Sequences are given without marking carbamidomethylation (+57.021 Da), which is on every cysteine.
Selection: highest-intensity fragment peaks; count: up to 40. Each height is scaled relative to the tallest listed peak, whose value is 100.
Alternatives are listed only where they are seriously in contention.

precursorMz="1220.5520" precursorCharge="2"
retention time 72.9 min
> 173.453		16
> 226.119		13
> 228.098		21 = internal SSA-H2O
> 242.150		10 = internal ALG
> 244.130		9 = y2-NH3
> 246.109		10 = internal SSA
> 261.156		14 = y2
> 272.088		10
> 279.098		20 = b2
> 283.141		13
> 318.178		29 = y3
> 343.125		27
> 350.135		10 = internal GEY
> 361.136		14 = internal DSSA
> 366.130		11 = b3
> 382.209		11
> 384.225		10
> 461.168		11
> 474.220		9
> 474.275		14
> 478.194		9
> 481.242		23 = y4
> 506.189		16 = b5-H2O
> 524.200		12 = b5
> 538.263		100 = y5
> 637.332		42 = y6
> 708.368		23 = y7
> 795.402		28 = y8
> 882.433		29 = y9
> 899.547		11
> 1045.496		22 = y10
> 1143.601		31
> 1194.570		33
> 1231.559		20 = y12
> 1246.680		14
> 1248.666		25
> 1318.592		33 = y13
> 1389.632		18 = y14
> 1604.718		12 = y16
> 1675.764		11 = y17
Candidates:
#1 YDSSALGAANTASGEYSSAVGYGNK 99%
Precursor error: +2.8 ppm
Intensity explained: 68%
Cleavages seen: 17 of 24
Protein match: Hep/Hag repeat protein (HMPREF0397_2100, D5RFW5)
Position in protein: 63-87
Organism: Fusobacterium nucleatum
Order not fixed by the main ion series: Y1-D2, S4-A5, L6-A8, N10-T11, G14-E15, N24-K25

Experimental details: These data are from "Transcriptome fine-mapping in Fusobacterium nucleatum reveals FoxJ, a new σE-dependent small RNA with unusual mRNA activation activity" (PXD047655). Organism: Fusobacterium nucleatum subsp. nucleatum ATCC 23726. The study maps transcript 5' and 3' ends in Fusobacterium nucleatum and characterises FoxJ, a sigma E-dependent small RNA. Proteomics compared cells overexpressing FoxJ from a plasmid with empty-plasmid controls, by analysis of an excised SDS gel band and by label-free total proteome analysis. The sample: strain: ATCC 23726; material: cells; genome: NZ_CP028109.1. Digestion protease: trypsin. The measurements used Orbitrap Fusion as the mass spectrometer and HCD for fragmentation.